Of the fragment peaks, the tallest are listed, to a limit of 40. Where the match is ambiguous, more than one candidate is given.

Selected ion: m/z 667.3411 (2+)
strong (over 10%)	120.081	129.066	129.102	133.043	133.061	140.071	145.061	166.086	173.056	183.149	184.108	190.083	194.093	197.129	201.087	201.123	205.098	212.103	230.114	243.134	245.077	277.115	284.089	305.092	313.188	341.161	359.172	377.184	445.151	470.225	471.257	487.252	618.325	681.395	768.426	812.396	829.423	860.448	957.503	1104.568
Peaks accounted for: y(1) (133.061), y(5) (487.252), b(2)-H2O (212.103), y(10) (957.503), y(2)-NH3 (173.056), internal PSK (313.188), immonium F (120.081), b(2) (230.114), y(3) (277.115), y(2) (190.083), b(3)-H2O (359.172), internal PSKSA (471.257), b(8)-H2O (829.423), internal SG (145.061), internal IS (201.123), b(3) (377.184), y(5)-NH3 (470.225), y(11) (1104.568), y(9) (860.448)
Best candidate: QTFPSKSAPISGN
Confidence: 0.99
Competing matches: none close
Molecular formula: C58H92N16O20
Precursor error: +0.2 ppm
Backbone bonds with an ion: 7 of 12
Source protein: rRNA biogenesis protein RRP36 (CELE_T22H9.1, Q8MNX1)
Protein positions: 10-22
Protein's organism: Caenorhabditis elegans
Neutral mass: 1332.668 Da

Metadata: The material is from Caenorhabditis elegans. Sample details: strain: syp-4::ha(ie29); gfp::cosa-1(meIs8); genotype: HA-tagged SYP-4, GFP-tagged COSA-1; material: meiotic nuclei from germline; time: young adult (48 hours after L1); medium: peptone-enriched nematode growth medium with E. coli OP50; treatment: bait: anti-HA antibody (SYP-4::HA); extract: anti-HA immunoprecipitation, in-gel digestion. Peptides were generated by digestion with chymotrypsin.